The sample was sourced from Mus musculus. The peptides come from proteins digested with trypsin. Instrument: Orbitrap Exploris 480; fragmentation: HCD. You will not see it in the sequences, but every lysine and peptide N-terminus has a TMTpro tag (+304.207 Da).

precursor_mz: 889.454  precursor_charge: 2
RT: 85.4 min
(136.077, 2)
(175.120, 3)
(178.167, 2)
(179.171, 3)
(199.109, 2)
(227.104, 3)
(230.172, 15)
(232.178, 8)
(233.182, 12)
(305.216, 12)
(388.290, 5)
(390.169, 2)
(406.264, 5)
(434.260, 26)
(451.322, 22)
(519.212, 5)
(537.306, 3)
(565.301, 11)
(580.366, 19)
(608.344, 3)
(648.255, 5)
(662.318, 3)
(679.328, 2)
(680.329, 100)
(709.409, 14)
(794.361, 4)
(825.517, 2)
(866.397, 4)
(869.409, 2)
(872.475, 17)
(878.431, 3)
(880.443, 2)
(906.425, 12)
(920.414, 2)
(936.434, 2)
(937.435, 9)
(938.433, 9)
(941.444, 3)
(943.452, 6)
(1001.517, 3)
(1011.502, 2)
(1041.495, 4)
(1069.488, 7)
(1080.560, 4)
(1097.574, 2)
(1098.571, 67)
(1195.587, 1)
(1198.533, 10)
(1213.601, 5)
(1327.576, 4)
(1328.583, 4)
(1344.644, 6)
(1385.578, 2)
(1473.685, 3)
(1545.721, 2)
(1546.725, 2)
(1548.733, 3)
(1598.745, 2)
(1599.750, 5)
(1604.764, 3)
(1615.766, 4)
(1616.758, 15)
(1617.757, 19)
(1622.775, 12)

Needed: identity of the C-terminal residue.
K, that is, lysine.

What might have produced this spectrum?
EMDPEYEEK
Conf.: 99%

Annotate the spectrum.
y1 +K 451.322
y2 +E 580.366
y3 +E 709.409
y4 +Y 872.475
y5 +E 1001.517
y6 +P 1098.571
y7 +D 1213.601
y8 +M 1344.644
b1 +E 434.260
b2 +M 565.301
b3 +D 680.329
b5 +PE 906.425
b6 +Y 1069.488
b7 +E 1198.533
b8 +E 1327.576
y6-H2O 1080.560
y7-H2O 1195.587
b3-H2O 662.318
a1 406.264
a2 537.306
a5 878.431
a6 1041.495
prec-H2O++ 880.443
int PE-CO 199.109
int PE 227.104
int PEY 390.169
int PEYE 519.212
int PEYEE 648.255
Y immonium 136.077
intact tag 305.216
b8 isotope 1328.583

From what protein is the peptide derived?
SWI/SNF-related matrix-associated actin-dependent regulator of chromatin subfamily A member 1 (Smarca1, Q6PGB8), residues 77 to 85.